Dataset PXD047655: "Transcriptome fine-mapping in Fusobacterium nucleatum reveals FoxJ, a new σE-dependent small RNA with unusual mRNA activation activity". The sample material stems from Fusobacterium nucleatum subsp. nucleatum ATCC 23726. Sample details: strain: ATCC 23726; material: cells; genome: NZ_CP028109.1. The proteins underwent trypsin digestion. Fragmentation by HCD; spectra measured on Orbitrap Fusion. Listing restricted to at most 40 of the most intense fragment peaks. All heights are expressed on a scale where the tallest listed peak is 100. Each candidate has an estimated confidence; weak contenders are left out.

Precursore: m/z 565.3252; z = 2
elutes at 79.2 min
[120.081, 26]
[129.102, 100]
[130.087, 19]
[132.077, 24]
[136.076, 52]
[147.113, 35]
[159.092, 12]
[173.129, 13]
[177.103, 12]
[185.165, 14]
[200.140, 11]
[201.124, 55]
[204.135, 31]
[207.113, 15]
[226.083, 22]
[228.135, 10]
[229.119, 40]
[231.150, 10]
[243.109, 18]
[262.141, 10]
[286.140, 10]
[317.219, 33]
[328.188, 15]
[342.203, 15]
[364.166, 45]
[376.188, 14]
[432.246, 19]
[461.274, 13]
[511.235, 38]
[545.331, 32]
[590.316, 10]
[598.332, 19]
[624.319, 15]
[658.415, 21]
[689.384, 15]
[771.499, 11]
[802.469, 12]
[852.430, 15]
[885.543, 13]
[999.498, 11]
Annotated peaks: y1+ +K (147.113), y2+ +G (204.135), y3+ +I (317.219), y5+ +SG (461.274), y6+ +E (590.316), y7+ +V (689.384), y8+ +L (802.469), b2+ +DI (229.119), b3+ +V (328.188), y1-H2O+ (129.102), y1-NH3+ (130.087), a2+ (201.124), int(GIG) (228.135), int(LVE) (342.203)
Likeliest peptide: DIVLVESGIGK, 99%
Calculated monoisotopic mass: 1128.6390 Da
Intensity explained: 44%
Cleavages seen: 8 of 10
Source protein: adenosylhomocysteine nucleosidase (mtnN, D5RA59)
Taxon: Fusobacterium nucleatum
Precursor neutral mass: 1128.636 Da
Order not shown by the fragments: D1-I2, S7-G8
Probably mixed in: KFDIIFC[Carbamidomethyl]GK (2+), giving y3+ (364.166), y4+ (511.235), y5+ (624.319), y7+ (852.430), y8+ (999.498)